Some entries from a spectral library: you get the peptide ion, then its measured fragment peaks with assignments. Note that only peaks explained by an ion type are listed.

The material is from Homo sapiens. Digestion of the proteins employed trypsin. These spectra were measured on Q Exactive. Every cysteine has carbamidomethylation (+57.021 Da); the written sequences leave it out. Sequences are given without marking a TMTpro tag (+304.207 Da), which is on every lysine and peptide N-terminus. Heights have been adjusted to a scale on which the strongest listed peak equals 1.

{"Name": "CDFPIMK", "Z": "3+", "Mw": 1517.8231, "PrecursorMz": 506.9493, "mz": [305.21, 451.32, 465.25, 580.27, 582.36, 695.44, 699.35, 727.34, 792.49], "intensity": [0.075, 0.448, 0.062, 0.855, 0.859, 0.083, 0.078, 1.000, 0.090], "assignment": ["whole tag", "y1", "b1", "b2", "y2", "y3", "a3", "b3", "y4"]}
Confidence in the match: 99%

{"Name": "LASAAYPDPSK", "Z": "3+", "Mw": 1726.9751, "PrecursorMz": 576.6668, "mz": [318.20, 376.15, 418.30, 451.32, 489.33, 520.34, 538.35, 635.40, 647.40, 718.44, 847.48, 853.51, 881.50], "intensity": [0.063, 0.031, 0.121, 0.163, 0.079, 0.020, 0.259, 0.823, 0.372, 1.000, 0.321, 0.123, 0.458], "assignment": ["y3²⁺", "internal-YPD", "b1", "y1", "b2", "y2-H2O", "y2", "y3", "b4", "b5", "y5", "a6", "b6"]}
Confidence in the match: 99%

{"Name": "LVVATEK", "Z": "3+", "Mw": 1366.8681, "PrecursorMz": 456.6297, "mz": [305.21, 418.30, 451.32, 489.37, 517.36, 580.36, 616.43, 681.41, 687.47, 734.43], "intensity": [0.101, 0.308, 0.634, 0.053, 1.000, 0.375, 0.844, 0.344, 0.221, 0.135], "assignment": ["whole tag", "b1", "y1", "a2", "b2", "y2", "b3", "y3", "b4", "y4-H2O"]}
Confidence in the match: 99%

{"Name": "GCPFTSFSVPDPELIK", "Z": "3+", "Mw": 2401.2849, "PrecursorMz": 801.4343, "mz": [340.19, 451.32, 522.27, 564.40, 665.35, 677.49, 867.43, 903.58, 936.46, 1115.66, 1188.56, 1269.62, 1287.63], "intensity": [0.065, 0.611, 0.084, 0.266, 0.053, 0.054, 0.127, 0.446, 0.053, 1.000, 0.115, 0.260, 0.376], "assignment": ["internal-PEL", "y1", "b2", "y2", "internal-PDPELI", "y3", "b5", "y5", "b6-H2O", "y7", "b8", "b9-H2O", "b9"]}
Confidence in the match: 99%